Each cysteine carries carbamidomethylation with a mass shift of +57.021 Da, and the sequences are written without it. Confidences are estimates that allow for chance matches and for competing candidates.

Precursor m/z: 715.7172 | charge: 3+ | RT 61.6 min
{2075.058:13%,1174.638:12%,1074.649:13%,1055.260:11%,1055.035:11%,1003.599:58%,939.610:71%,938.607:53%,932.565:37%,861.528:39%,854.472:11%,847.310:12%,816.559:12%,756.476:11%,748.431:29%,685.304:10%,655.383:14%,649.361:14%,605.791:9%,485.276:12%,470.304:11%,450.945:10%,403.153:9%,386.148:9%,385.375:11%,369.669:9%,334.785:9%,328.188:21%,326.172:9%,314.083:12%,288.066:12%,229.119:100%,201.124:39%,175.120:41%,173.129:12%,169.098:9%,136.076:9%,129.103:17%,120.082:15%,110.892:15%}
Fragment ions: 175.120 = y1+, 649.361 = y5+, 748.431 = y6+, 861.528 = y7+, 932.565 = y8+, 1003.599 = y9+, 1074.649 = y10+, 485.276 = y4-NH3+, 328.188 = internal LVD, 120.082 = Imm-F
Best candidate: (ac)-ASILARDCAAAAAIVFLVDR
Chance of being right: 90%
Molecular formula: C94H157N27O28S; Monoisotopic mass: 2144.1412 Da; Error: -5.3 ppm; Backbone bonds with an ion: 7 of 19; Taxon: Homo sapiens

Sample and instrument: The sample was taken from Homo sapiens. The protease used was trypsin. Precursor fragmentation: HCD.